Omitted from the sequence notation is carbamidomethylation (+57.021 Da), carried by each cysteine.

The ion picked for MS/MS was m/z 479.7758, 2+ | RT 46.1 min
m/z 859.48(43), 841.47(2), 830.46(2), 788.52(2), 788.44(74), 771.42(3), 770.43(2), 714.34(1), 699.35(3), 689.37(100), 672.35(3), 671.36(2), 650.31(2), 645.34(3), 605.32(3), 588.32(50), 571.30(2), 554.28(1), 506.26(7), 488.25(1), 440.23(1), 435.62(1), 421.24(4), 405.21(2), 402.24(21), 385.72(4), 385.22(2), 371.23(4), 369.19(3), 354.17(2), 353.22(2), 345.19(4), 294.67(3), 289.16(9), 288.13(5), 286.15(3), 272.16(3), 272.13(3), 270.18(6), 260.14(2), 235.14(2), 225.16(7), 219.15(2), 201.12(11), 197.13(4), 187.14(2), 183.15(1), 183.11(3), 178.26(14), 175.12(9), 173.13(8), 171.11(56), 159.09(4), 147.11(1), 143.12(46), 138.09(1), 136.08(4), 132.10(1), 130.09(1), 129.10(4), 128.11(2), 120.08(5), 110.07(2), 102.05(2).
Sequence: VAVTWLNR - 99%
PTMs: none; Monoisotopic mass: 957.5396 Da; Precursor mass error: -2.7 ppm; Bond coverage: 7 of 7; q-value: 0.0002; From protein: A-type potassium channel modulatory protein DPP6 (DPP6, A0A2I3MY52); Protein positions: 393-400; Neutral mass: 957.537 Da
Assignments: 175.12 = y1; 289.16 = y2; 402.24 = y3; 588.32 = y4; 294.67 = y4 2+; 689.37 = y5; 345.19 = y5 2+; 788.44 = y6; 859.48 = y7; 171.11 = b2; 270.18 = b3; 371.23 = b4; 272.13 = y2-NH3; 385.22 = y3-NH3; 571.30 = y4-NH3; 286.15 = y4-NH3 2+; 671.36 = y5-H2O; 672.35 = y5-NH3; 770.43 = y6-H2O; 771.42 = y6-NH3; 385.72 = y6-H2O 2+; 841.47 = y7-H2O; 421.24 = y7-H2O 2+; 353.22 = b4-H2O; 143.12 = a2; 173.13 = internal-VT-CO; 183.11 = internal-VT-H2O; 201.12 = internal-VT; 260.14 = internal-TW-CO; 272.16 = internal-AVT; 288.13 = internal-TW; 159.09 = imm W

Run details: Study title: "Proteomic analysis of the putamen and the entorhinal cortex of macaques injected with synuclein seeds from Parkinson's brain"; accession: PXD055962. Putamen and entorhinal cortex patches lysed in RIPA; 5 µg protein short SDS-PAGE, in-gel trypsin digestion, peptide extraction; label-free LC-MS/MS on Orbitrap Fusion Lumos. Experimental condition: organism: Papio (baboon). For digestion, trypsin was used. Mass spectrometer Orbitrap Fusion Lumos, fragmentation HCD.